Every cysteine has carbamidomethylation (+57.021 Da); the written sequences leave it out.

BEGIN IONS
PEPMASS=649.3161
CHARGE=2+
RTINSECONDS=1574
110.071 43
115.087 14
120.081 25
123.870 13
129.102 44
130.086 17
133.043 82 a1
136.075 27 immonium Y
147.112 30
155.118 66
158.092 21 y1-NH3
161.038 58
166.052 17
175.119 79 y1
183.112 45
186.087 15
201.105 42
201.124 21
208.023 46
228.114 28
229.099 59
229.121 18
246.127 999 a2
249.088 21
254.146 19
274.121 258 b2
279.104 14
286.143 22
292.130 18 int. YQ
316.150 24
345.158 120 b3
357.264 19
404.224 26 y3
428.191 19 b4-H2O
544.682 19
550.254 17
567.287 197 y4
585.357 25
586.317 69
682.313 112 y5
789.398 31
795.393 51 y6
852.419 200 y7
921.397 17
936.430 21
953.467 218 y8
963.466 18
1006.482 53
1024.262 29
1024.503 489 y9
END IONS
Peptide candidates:
- CIATGIDYQTR, 99%
Mass error: +3.4 ppm
Matched intensity: 74%
Bond coverage: 8 of 10
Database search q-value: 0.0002
Precursor neutral mass: 1296.618 Da

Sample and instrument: Enzymatic digestion was performed using trypsin. Setup: Q Exactive, HCD.